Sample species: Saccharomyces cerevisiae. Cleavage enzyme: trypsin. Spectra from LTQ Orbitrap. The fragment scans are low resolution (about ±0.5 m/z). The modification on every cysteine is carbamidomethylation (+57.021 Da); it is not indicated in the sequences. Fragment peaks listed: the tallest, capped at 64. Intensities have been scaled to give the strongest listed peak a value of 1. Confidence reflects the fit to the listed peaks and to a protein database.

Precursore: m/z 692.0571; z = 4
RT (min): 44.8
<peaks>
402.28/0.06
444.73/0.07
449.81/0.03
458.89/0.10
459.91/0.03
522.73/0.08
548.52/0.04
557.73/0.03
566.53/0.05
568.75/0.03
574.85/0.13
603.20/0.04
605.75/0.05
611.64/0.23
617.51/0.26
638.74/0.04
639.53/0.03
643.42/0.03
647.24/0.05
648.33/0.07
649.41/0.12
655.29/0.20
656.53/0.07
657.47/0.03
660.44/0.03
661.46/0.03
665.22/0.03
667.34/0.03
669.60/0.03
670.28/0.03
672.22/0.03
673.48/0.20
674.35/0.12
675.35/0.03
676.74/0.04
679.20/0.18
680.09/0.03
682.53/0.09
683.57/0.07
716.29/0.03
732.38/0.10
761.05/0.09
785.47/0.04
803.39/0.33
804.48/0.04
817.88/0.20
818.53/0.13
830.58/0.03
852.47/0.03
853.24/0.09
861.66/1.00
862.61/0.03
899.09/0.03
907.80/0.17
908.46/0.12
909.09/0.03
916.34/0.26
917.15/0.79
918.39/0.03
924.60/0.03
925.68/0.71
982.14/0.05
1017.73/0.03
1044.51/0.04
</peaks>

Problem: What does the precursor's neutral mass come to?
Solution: 2764.199 Da [(m/z − 1.00728) × 4].

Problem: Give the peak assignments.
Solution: 458.89 = b8^2+ | 574.85 = y14^3+ or y9^2+ | 603.20 = b5 | 617.51 = y15^3+ | 655.29 = y16^3+ | 661.46 = y5 | 732.38 = b6 | 761.05 = y12^2+ | 803.39 = b7 | 804.48 = b7 iso1 | 817.88 = y13^2+ | 861.66 = y14^2+ | 925.68 = y15^2+ | 982.14 = y16^2+ | 1044.51 = b9

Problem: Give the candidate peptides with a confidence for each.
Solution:
1. MKDDLEAIQSNNEEDDEKEQEQK, secure

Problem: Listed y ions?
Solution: y5, y12, y13, y14, y15 and y16.